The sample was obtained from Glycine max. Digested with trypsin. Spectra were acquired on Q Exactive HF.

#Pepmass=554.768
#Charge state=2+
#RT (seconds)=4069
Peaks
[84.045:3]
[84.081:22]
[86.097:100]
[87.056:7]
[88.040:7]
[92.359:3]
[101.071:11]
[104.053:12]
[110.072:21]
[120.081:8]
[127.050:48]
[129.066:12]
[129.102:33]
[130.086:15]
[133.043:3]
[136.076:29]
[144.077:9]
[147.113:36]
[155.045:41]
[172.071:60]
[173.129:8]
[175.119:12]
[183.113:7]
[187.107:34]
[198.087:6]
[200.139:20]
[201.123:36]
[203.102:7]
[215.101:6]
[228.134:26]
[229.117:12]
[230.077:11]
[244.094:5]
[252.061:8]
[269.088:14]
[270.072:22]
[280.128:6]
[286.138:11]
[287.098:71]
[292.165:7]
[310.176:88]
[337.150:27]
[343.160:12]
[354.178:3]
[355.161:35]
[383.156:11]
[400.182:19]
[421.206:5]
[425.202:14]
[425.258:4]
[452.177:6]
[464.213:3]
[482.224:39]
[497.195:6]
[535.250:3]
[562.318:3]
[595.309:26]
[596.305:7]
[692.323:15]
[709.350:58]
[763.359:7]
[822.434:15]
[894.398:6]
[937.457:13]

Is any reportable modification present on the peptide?
None to report.

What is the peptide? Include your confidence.
GNDINLGDYK
Match probability: 0.99
Alternative assignments: none close

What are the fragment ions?
mz,ion
147.113,y1
310.176,y2
425.202,y3
482.224,y4
595.309,y5
709.350,y6
822.434,y7
937.457,y8
172.071,b2
287.098,b3
400.182,b4
129.102,y1-18
130.086,y1-17
292.165,y2-18
464.213,y4-18
692.323,y6-17
155.045,b2-17
269.088,b3-18
270.072,b3-17
383.156,b4-17
497.195,b5-17
144.077,a2
200.139,int IN-28
201.123,int DI-28
228.134,int IN
229.117,int DI
230.077,int ND
286.138,int LGD
343.160,int NDI
84.081,immonium K-17
86.097,immonium L/I
87.056,immonium N
88.040,immonium D
136.076,immonium Y

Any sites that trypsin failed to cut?
Missed sites: 0.

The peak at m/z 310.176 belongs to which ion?
The ion y2 accounts for m/z 310.176: the last 2 residues (YK), charge 1+.